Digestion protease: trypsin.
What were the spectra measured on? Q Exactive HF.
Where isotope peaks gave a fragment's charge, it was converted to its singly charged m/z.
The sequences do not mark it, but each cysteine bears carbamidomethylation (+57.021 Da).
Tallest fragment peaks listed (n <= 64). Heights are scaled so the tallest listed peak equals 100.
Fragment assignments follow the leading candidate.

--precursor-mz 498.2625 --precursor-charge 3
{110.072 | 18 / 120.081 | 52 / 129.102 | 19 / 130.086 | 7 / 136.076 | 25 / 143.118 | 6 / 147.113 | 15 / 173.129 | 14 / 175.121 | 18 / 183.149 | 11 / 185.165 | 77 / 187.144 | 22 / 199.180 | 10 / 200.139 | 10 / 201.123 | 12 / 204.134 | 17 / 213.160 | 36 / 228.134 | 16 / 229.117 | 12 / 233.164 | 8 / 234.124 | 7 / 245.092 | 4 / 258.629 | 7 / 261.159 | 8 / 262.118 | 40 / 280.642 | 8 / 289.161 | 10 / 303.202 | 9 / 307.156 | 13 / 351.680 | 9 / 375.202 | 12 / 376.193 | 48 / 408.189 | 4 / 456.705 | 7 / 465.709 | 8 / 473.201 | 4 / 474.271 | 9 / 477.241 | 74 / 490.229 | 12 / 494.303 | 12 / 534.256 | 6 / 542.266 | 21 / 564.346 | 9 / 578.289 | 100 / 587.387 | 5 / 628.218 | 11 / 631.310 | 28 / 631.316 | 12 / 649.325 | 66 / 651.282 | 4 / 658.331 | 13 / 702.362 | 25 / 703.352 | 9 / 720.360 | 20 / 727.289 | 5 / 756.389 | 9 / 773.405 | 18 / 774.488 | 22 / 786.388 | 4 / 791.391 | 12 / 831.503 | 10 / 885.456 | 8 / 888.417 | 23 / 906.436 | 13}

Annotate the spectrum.
175.121  y(1)
289.161  y(2)
376.193  y(3)
477.241  y(4)
578.289  y(5)
649.325  y(6)
720.360  y(7)
791.391  y(8)
906.436  y(9)
213.160  b(2)
474.271  b(4)
280.642  y(5)-H2O++
631.316  y(6)-H2O
351.680  y(7)-H2O++
888.417  y(9)-H2O
756.389  b(7)-NH3
185.165  a(2)
200.139  int(NL-CO)
201.123  int(LD-CO)
228.134  int(NL)
229.117  int(LD)
233.164  int(LF-CO)
234.124  int(FN-CO)
261.159  int(LF)
262.118  int(FN)
375.202  int(LFN)
490.229  int(FNLD)
120.081  F immonium

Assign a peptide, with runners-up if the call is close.
VLFNLDAAATTSNR
P(correct): 99%

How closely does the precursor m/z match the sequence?
Compared with the calculated m/z (498.2633), the error amounts to -1.7 ppm.

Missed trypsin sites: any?
None were missed.

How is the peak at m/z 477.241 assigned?
Peak m/z 477.241 -> y(4): the last 4 residues (TSNR), charge 1+.